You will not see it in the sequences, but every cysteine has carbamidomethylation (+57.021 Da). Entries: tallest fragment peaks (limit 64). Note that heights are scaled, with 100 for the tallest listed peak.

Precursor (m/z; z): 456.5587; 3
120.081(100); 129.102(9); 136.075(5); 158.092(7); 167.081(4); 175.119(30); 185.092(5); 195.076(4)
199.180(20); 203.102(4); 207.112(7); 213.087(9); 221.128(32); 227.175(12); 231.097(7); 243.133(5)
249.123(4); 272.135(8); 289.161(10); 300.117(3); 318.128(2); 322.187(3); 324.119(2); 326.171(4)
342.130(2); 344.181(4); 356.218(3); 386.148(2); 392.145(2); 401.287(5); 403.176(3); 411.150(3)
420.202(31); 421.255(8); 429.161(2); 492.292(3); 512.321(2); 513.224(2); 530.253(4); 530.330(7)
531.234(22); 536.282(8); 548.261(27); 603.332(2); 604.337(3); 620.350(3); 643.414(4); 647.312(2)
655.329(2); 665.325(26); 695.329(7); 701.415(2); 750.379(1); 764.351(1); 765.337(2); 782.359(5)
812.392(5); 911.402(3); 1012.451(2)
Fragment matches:
mz,ion
175.119,y1
289.161,y2
420.202,y3
548.261,y4
695.329,y5
782.359,y6
911.402,y7
1012.451,y8
227.175,b2
356.218,b3
158.092,y1-NH3
272.135,y2-NH3
403.176,y3-NH3
530.253,y4-H2O
531.234,y4-NH3
764.351,y6-H2O
765.337,y6-NH3
655.329,b6-H2O
199.180,a2
203.102,internal ET-CO
213.087,internal ET-H2O
231.097,internal ET
243.133,internal LE
300.117,internal TES-H2O
318.128,internal TES
326.171,internal LET-H2O
344.181,internal LET
120.081,imm F
Peptide: LLETESFQMNR
Estimated probability: 99%
Molecular formula: C58H94N16O20S
Theoretical neutral mass: 1366.6551 Da
Share of listed intensity explained: 67%
Cleavages seen: 9 of 10
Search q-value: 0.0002
Organism: Homo sapiens
Observed mass: 1366.654 Da
Order not fixed by the main ion series: none
Looks chimeric with: TFEDFVR [z=2] - b2 249.123, y3 421.255, y4 536.282, y5 665.325, y6 812.392

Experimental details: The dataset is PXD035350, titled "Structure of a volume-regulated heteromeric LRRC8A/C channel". Species listed for the study: Homo sapiens and Mus musculus. Cleaved with trypsin. The experiment used Orbitrap Exploris 480 as its mass spectrometer.